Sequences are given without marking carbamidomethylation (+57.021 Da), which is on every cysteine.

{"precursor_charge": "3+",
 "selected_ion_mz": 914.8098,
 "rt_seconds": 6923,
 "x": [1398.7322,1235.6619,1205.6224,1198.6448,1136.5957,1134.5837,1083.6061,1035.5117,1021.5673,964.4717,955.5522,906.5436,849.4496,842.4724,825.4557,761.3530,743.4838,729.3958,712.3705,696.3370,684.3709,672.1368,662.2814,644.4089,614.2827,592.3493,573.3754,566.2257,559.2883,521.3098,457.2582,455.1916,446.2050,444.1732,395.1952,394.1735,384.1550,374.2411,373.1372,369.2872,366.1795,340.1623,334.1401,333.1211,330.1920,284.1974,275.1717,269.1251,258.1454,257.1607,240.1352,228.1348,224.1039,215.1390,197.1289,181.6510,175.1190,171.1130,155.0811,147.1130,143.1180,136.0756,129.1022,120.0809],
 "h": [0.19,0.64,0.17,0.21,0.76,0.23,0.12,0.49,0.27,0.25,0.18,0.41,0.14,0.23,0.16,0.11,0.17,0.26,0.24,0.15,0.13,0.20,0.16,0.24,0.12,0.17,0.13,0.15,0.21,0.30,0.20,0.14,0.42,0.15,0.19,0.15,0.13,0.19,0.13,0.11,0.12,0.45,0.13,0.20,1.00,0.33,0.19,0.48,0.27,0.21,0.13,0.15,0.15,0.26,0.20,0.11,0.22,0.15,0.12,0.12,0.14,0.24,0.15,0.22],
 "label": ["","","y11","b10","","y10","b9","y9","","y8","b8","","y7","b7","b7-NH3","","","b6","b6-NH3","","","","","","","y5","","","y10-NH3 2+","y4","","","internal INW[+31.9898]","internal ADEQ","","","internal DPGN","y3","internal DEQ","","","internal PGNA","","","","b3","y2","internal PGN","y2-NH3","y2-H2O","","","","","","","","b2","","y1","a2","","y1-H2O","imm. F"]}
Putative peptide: IGLINW[+31.9898]LIQDPGNAAVADEQAFVQK - high
Chemical formula: C123H192N32O39
Calculated mass: 2741.4024 Da
Cleavages seen: 17 of 24
Order not fixed by the main ion series: I1-G2, I4-W6, P11-A14, E19-Q20

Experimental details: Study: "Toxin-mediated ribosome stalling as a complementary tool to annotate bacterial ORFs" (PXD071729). The sample under study is from Mycobacterium tuberculosis H37Rv. Peptides were generated by digestion with trypsin. Tandem mass spectra were obtained on Orbitrap Eclipse.